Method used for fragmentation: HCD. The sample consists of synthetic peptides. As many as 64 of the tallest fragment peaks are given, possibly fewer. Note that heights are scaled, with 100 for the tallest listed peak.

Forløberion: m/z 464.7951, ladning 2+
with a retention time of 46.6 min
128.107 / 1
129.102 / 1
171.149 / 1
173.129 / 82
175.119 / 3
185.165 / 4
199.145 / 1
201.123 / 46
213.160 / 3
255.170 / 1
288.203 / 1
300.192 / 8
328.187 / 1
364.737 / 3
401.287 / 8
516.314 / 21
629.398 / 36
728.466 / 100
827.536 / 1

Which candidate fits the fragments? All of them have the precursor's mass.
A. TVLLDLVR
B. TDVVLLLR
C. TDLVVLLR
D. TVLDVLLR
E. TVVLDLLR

(E)
For the b and y ions, the match counts are 5 for A, 4 for B, 4 for C, 7 for D and 10 for E.

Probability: 0.99
Explained peaks:
m/z 171.149: internal-VV-CO
m/z 173.129: a2+
m/z 175.119: y1+
m/z 185.165: internal-VL-CO
m/z 199.145: internal-VV
m/z 201.123: b2+
m/z 213.160: internal-VL
m/z 288.203: y2+
m/z 300.192: b3+
m/z 328.187: internal-VLD
m/z 364.737: y6++
m/z 401.287: y3+
m/z 516.314: y4+
m/z 629.398: y5+
m/z 728.466: y6+
m/z 827.536: y7+